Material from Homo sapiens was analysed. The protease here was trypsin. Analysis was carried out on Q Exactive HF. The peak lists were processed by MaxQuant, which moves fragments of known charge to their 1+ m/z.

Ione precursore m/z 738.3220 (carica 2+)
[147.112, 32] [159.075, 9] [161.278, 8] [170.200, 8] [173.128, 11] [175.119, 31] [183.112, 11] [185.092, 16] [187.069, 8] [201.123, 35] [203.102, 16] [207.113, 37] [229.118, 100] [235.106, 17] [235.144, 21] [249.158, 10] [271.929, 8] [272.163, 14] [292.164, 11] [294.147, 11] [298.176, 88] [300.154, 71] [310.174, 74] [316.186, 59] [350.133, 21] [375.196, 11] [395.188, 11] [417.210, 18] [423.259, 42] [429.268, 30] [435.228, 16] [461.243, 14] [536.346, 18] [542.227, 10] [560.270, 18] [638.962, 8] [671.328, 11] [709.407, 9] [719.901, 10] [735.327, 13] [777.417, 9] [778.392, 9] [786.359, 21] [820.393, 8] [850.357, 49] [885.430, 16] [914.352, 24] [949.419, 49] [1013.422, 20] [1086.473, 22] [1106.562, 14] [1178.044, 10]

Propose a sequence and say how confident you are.
IDAYVDEQM[+15.9949]TM[+15.9949]K (prob. 99%)

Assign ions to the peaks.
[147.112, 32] [y1] [159.075, 9] [unassigned] [161.278, 8] [unassigned] [170.200, 8] [unassigned] [173.128, 11] [unassigned] [175.119, 31] [unassigned] [183.112, 11] [unassigned] [185.092, 16] [unassigned] [187.069, 8] [unassigned] [201.123, 35] [a2] [203.102, 16] [unassigned] [207.113, 37] [unassigned] [229.118, 100] [b2] [235.106, 17] [unassigned] [235.144, 21] [unassigned] [249.158, 10] [unassigned] [271.929, 8] [unassigned] [272.163, 14] [a3] [292.164, 11] [unassigned] [294.147, 11] [y2] [298.176, 88] [unassigned] [300.154, 71] [b3] [310.174, 74] [unassigned] [316.186, 59] [unassigned] [350.133, 21] [internal DAY] [375.196, 11] [unassigned] [395.188, 11] [y3] [417.210, 18] [unassigned] [423.259, 42] [unassigned] [429.268, 30] [unassigned] [435.228, 16] [unassigned] [461.243, 14] [unassigned] [536.346, 18] [unassigned] [542.227, 10] [y4] [560.270, 18] [unassigned] [638.962, 8] [unassigned] [671.328, 11] [unassigned] [709.407, 9] [unassigned] [719.901, 10] [unassigned] [735.327, 13] [y6-CH4SO] [777.417, 9] [unassigned] [778.392, 9] [unassigned] [786.359, 21] [unassigned] [820.393, 8] [unassigned] [850.357, 49] [y7-CH4SO] [885.430, 16] [unassigned] [914.352, 24] [y7] [949.419, 49] [y8-CH4SO] [1013.422, 20] [y8] [1086.473, 22] [unassigned] [1106.562, 14] [unassigned] [1178.044, 10] [unassigned]

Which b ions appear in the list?
b2 and b3.

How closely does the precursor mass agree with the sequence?
Referenced to the computed m/z of 738.3233, the error is -1.7 ppm.

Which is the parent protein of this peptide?
Protein FAM193A (FAM193A, P78312), residues 139 to 150.